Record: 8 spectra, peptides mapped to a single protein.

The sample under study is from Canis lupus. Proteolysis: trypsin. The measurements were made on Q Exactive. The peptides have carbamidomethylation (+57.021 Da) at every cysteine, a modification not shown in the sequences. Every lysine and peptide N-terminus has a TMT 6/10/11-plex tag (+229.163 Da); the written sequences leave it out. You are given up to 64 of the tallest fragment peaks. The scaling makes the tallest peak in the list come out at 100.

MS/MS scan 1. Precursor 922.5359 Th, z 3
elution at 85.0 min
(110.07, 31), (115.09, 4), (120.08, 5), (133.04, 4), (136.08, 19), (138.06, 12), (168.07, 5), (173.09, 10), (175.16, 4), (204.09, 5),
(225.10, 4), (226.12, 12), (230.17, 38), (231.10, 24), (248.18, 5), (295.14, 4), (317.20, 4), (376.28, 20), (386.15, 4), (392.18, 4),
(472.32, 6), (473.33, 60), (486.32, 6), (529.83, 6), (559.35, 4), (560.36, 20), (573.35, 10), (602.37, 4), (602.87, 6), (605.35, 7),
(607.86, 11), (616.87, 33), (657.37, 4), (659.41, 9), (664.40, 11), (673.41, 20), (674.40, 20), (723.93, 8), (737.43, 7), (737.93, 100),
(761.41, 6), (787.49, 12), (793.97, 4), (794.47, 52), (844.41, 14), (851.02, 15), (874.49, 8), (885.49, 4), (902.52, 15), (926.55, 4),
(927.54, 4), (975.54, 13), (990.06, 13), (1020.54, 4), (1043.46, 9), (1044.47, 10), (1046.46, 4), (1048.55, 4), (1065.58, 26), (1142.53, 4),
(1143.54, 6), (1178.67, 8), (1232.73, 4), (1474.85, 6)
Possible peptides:
* SKPTVSSSIELIYDLNSPK: 0.99
Identified fragments: b10(2+) (737.93), y2 (473.33), b11(2+) (794.47), intact tag (230.17), b8(2+) (616.87), y7 (1065.58), y1 (376.28), b9(2+) (673.41), y3 (560.36), Imm-Y (136.08), b12(2+) (851.02), y6 (902.52), b14(2+) (990.06), y5 (787.49), b8-H2O(2+) (607.86), b9-H2O(2+) (664.40), b7(2+) (573.35), y8 (1178.67), b10 (1474.85), b6(2+) (529.83), b5(2+) (486.32), y4-NH3 (657.37), b8 (1232.73), y7-NH3 (1048.55), b1 (317.20), internal IYD (392.18), y6-NH3 (885.49)

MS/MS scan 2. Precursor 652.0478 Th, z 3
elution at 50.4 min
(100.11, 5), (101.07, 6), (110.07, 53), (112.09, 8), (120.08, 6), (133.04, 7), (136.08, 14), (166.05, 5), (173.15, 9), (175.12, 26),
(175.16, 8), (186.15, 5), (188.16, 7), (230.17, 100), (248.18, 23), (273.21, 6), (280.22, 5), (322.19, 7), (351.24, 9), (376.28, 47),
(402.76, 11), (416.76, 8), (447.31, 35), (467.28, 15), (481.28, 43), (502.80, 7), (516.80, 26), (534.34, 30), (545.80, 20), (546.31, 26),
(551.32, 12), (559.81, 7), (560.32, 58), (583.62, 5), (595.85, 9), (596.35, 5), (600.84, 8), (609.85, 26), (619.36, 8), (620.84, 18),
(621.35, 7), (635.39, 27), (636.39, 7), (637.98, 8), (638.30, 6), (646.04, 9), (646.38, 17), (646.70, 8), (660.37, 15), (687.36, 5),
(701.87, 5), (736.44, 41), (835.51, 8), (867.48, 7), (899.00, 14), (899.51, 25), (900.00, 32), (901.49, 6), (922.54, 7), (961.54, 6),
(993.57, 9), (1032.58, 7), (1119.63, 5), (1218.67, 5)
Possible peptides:
* KNMEASVTTSAK: 0.99
Identified fragments: intact tag (230.17), b6(2+) (560.32), y1 (376.28), b4(2+) (481.28), y5 (736.44), y2 (447.31), y3 (534.34), y4 (635.39), b7(2+) (609.85), b5(2+) (516.80), prec-NH3(3+) (646.38), b8(2+) (660.37), b6-H2O(2+) (551.32), prec-H2O(3+) (646.04), b2(2+) (351.24), y8 (993.57), y6 (835.51), b7-H2O(2+) (600.84), b3(2+) (416.76), y7 (922.54), b5 (1032.58), b4 (961.54), b6 (1119.63)

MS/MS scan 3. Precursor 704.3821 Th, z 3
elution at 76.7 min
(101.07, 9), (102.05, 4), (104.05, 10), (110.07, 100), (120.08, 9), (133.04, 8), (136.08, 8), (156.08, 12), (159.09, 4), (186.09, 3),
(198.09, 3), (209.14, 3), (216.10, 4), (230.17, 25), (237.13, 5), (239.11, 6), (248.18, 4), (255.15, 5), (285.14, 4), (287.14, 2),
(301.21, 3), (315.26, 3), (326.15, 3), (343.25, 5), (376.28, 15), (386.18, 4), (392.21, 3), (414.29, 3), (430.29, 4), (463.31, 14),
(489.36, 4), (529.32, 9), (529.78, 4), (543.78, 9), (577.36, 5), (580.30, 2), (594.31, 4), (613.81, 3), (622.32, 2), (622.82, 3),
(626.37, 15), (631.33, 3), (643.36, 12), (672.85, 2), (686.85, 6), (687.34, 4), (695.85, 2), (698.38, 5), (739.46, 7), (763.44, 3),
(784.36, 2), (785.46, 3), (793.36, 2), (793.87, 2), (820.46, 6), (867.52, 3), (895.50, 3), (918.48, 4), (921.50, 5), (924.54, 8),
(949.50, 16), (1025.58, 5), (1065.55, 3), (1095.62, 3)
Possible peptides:
* LSFWGEHTGQLYSK: 0.99
Identified fragments: Imm-H (110.07), intact tag (230.17), b6 (949.50), y3 (626.37), y1 (376.28), y2 (463.31), Imm-F (120.08), b7(2+) (543.78), Imm-Q (101.07), Imm-Y (136.08), y6 (924.54), y4 (739.46), internal HT (239.11), b5 (820.46), b10(2+) (686.85), b1 (343.25), y7 (1025.58), b3 (577.36), a6 (921.50), prec-H2O(3+) (698.38), Imm-W (159.09), b8(2+) (594.31), b2 (430.29), Imm-E (102.05), b9(2+) (622.82), b4 (763.44), b9-H2O(2+) (613.81), internal GQ (186.09), a1 (315.26), y5 (867.52), internal TGQ (287.14)

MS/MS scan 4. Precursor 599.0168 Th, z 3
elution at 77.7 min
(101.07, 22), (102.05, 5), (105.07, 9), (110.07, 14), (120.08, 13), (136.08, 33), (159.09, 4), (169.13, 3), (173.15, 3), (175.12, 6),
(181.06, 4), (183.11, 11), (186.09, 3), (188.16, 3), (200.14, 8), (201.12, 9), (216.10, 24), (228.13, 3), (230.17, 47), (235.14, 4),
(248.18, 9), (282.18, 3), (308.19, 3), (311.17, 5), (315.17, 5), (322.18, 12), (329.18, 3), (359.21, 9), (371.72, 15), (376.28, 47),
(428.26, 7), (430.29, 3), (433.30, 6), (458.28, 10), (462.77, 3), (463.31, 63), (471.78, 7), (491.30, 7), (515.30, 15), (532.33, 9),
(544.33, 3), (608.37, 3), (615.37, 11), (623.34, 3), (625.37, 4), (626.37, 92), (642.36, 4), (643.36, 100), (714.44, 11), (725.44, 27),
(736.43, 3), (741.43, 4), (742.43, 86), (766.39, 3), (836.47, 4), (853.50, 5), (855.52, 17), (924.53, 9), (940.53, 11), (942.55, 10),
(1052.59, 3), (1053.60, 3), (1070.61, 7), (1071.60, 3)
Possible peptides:
* EVGQVLSQVYSK: 0.99
Identified fragments: b4 (643.36), y3 (626.37), b5 (742.43), y2 (463.31), intact tag (230.17), y1 (376.28), Imm-Y (136.08), y4 (725.44), internal SQ (216.10), Imm-Q (101.07), b6 (855.52), b3 (515.30), a4 (615.37), a5 (714.44), internal LS-H2O (183.11), y6 (940.53), b2 (458.28), b7 (942.55), b7-H2O (924.53), b1 (359.21), internal LS (201.12), internal QV-CO (200.14), b8 (1070.61), y5 (853.50), internal SQV (315.17), Imm-E (102.05), internal LSQ-H2O (311.17), y5-NH3 (836.47), b8-H2O (1052.59), internal GQ (186.09), internal QV (228.13), y3-H2O (608.37), internal LSQ (329.18), a2 (430.29), y7 (1053.60)

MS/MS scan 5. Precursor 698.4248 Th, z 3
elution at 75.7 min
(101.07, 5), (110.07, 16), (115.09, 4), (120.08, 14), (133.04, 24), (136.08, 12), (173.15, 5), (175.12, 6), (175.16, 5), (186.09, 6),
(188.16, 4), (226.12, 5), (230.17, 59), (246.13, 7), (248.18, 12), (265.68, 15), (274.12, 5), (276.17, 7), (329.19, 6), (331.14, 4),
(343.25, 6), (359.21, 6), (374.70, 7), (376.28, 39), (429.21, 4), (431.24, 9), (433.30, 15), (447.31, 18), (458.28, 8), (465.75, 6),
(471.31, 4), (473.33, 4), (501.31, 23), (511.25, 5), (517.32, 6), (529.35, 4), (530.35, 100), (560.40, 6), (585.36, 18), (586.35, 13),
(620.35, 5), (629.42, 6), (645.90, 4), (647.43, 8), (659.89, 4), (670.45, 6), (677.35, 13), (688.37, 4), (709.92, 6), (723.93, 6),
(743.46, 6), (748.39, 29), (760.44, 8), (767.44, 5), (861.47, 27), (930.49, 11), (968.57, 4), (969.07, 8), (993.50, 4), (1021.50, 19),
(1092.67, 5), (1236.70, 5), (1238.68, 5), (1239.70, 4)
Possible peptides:
* IDKADLGFQSIAK: 0.99
Identified fragments: intact tag (230.17), y1 (376.28), b5(2+) (501.31), y2 (447.31), Imm-F (120.08), b2 (458.28), y4 (647.43), b1 (343.25), y3 (560.40), y4-H2O (629.42), b9(2+) (723.93), Imm-Q (101.07), b10(2+) (767.44), y8 (1092.67), b8(2+) (659.89)

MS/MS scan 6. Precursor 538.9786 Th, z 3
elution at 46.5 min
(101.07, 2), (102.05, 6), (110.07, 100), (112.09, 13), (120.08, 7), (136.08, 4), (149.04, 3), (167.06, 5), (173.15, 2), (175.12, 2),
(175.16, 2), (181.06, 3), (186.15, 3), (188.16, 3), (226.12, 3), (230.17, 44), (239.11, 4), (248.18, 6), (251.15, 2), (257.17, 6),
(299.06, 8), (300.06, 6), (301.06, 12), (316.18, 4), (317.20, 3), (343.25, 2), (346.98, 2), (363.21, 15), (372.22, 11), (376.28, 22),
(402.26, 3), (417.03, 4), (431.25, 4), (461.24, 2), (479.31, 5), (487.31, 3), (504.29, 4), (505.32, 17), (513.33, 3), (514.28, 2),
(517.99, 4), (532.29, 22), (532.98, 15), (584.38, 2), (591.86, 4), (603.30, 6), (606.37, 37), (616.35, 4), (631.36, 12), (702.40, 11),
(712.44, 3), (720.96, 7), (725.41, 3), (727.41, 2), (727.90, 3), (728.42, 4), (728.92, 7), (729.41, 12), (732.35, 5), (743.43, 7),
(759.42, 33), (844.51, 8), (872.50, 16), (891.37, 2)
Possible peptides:
* SNTVAGLHTEK: 0.99
Identified fragments: Imm-H (110.07), intact tag (230.17), y3 (606.37), b6 (759.42), y1 (376.28), b3 (532.29), y2 (505.32), b7 (872.50), y4-H2O(2+) (363.21), prec-H2O(3+) (532.98), b4 (631.36), y4(2+) (372.22), b5 (702.40), a7 (844.51), y4 (743.43), Imm-E (102.05), b2 (431.25), a3 (504.29), internal HT (239.11), y2-H2O (487.31), b1 (317.20), y4-H2O (725.41), internal LH (251.15), b3-H2O (514.28)

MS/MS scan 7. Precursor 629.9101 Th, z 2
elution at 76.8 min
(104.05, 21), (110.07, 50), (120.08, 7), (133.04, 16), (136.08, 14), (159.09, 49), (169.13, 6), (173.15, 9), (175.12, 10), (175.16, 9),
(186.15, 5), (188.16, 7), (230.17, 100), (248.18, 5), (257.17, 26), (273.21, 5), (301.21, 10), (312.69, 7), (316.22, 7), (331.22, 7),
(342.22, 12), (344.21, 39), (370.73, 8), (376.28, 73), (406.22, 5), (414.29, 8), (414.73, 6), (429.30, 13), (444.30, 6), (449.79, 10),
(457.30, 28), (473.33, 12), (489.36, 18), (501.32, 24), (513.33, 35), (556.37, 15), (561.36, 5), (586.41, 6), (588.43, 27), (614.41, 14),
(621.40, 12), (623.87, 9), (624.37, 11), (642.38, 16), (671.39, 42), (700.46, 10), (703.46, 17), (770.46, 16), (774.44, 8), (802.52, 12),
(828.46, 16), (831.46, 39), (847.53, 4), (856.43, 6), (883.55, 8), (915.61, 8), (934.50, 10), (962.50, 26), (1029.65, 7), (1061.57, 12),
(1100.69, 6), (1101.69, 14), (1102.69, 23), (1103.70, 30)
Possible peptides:
* NLVDVLK: 0.99
Identified fragments: intact tag (230.17), y1 (376.28), b4 (671.39), b1 (344.21), b2 (457.30), y3 (588.43), y2 (489.36), y4 (703.46), b5 (770.46), b3 (556.37), a2 (429.30), prec-NH3(2+) (621.40), y5 (802.52), y6-NH3(2+) (449.79), y6 (915.61), b6 (883.55), a1 (316.22)
Further peaks fit a co-eluting peptide: TLGLCGMVWEHK, charge 3, m/z 630.34; its peaks: b2 (444.30), b3 (501.32), y2 (513.33), b4 (614.41), y3 (642.38), b5 (774.44), y4 (828.46), b6 (831.46), b7 (962.50), b8 (1061.57)

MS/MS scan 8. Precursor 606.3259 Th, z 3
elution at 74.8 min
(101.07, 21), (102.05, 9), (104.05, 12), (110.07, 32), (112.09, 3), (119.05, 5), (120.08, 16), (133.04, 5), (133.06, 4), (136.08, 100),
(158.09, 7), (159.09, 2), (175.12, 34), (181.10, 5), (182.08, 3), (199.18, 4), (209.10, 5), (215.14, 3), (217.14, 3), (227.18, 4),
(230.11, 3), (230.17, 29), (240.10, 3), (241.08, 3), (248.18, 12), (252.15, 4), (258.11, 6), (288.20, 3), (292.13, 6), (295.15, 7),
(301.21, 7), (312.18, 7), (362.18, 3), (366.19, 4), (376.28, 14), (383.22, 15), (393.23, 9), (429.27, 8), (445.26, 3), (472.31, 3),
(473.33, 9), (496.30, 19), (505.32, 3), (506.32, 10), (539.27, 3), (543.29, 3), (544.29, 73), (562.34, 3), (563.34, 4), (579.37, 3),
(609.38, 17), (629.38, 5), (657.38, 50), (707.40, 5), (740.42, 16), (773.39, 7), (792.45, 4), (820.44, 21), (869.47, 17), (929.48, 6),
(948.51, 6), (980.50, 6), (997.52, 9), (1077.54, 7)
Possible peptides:
* AQDLYQEMLLAHR: 0.99
Identified fragments: Imm-Y (136.08), b3 (544.29), b4 (657.38), y1 (175.12), Imm-H (110.07), intact tag (230.17), Imm-Q (101.07), b5 (820.44), y4 (496.30), y5 (609.38), y7 (869.47), y6 (740.42), y3 (383.22), Imm-M (104.05), y8 (997.52), Imm-E (102.05), b2 (429.27), y2 (312.18), b7 (1077.54), b1 (301.21), y2-NH3 (295.15), y1-NH3 (158.09), b6 (948.51), internal YQ (292.13), y8-NH3 (980.50), internal QE (258.11), a4 (629.38), internal AH (209.10), y3-NH3 (366.19), a5 (792.45), internal LL (227.18), internal LL-CO (199.18), internal QE-CO (230.11), Imm-R-NH3 (112.09), internal QE-H2O (240.10)

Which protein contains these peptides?
Apolipoprotein B (APOB, A0A8I3S4D1).